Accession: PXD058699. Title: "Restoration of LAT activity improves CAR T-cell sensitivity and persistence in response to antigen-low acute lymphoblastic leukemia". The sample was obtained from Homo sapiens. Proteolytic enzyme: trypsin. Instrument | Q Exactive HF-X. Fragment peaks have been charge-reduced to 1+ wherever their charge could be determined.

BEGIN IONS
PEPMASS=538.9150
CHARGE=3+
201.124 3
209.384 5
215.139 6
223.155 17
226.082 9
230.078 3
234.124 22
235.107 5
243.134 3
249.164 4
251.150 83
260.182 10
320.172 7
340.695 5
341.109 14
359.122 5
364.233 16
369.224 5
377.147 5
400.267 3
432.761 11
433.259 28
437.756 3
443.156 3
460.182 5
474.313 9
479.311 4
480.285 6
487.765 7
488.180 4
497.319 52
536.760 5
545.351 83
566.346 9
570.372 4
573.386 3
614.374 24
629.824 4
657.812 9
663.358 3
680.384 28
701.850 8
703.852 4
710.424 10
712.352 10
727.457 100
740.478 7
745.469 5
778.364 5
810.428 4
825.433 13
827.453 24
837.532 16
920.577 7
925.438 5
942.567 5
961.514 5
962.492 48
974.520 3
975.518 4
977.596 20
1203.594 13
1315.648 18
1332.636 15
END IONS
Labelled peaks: 400.267 y3, 497.319 y4, 249.164 y4^2, 778.364 y6, 925.438 y7, 536.760 y8^2, 479.311 y4-H2O, 480.285 y4-NH3, 566.346 y5-H3PO4, 680.384 y6-H3PO4, 340.695 y6-H3PO4^2, 827.453 y7-H3PO4, 974.520 y8-H3PO4, 487.765 y8-H3PO4^2, 1203.594 y10-H3PO4, 1332.636 y11-H3PO4, 341.109 internal END-H2O, 359.122 internal END, 377.147 internal NDF
Candidate: ALENDFFNS(ph)PPRK (99%)
PTMs: phosphorylation on S9 | Precursor error: -0.5 ppm | Residues whose order the peaks leave open: A1-D5, N8-S9, P11-K13